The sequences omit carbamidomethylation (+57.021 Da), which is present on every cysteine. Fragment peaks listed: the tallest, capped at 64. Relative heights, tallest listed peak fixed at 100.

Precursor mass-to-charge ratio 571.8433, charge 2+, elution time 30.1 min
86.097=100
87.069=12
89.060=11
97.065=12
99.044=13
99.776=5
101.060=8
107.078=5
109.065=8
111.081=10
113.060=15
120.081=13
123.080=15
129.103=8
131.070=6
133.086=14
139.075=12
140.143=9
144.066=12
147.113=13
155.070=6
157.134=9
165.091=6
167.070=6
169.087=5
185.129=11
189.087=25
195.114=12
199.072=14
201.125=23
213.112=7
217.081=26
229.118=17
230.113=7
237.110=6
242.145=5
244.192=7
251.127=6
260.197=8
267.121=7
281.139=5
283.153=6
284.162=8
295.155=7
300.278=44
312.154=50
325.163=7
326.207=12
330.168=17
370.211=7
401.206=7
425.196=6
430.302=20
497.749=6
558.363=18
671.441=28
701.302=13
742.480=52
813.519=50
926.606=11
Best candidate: DTLAAIQGLLK
Confidence in the match: near certain, 99%
Molecular formula: C51H91N13O16
Theoretical neutral mass: 1141.6707 Da
Precursor mass error: +1.2 ppm
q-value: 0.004
Species: Mus musculus
Neutral mass: 1141.672 Da
Specificity: one end was not made by the enzyme
Peaks accounted for:
86.097 → immonium L/I
129.103 → y1-H2O
147.113 → y1
157.134 → int LA-CO
185.129 → int LA
189.087 → a2
199.072 → b2-H2O
217.081 → b2
260.197 → y2
312.154 → b3-H2O
330.168 → b3
370.211 → int AIQG
401.206 → b4
430.302 → y4
558.363 → y5
671.441 → y6
742.480 → y7
813.519 → y8
926.606 → y9

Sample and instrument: Source species: Mus musculus. Sample details: strain: C57BL/6N; material: colonic mucus, MUC2 gel band; genotype: wild type. The proteins were cleaved with trypsin. Mass spectrometer used: Q Exactive HF.